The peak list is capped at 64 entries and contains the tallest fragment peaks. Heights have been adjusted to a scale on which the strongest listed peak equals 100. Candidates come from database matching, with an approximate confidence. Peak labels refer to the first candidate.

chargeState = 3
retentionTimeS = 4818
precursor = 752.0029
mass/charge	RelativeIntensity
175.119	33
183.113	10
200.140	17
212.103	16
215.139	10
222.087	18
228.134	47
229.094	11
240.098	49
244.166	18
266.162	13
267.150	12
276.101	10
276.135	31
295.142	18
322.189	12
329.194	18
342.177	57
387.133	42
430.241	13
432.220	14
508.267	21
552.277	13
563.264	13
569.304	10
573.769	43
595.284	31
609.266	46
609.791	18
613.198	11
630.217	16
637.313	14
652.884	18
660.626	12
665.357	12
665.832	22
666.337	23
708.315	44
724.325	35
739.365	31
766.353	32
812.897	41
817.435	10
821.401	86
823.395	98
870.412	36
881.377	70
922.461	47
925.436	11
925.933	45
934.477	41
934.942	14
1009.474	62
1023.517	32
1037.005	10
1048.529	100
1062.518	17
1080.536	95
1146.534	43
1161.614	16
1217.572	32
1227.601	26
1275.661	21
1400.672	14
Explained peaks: 881.377 y6; 1009.474 y7; 240.098 b2; 925.933 y14-NH3^2+; 1146.534 y8; 573.769 y8^2+; 387.133 b3; 812.897 y12^2+; 870.412 y13^2+; 175.119 y1; 766.353 y5; 1217.572 y9; 739.365 y11^2+; 666.337 y10^2+ isotope; 665.832 y10^2+; 508.267 y3; 222.087 b2-H2O; 630.217 b5; 212.103 a2; 637.313 y4; 322.189 y2; 613.198 b5-NH3; 925.436 y14-H2O^2+
Leading candidate: [Gln->pyro-Glu]-QQM[Oxidation]QDFFLAHKDEEWFR, probability 0.99
Mods: cyclisation to pyroglutamate on the N-terminus and oxidation on M3
Formula: C103H140N26O30S
Calculated monoisotopic mass: 2252.9949 Da
Error: -3.6 ppm
Share of listed intensity explained: 38%
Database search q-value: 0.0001
Protein's organism: Homo sapiens

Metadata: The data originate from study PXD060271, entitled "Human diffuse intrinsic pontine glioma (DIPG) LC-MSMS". The sample comes from Homo sapiens. The digesting enzyme was trypsin. Recorded with HCD fragmentation (instrument: Q Exactive HF).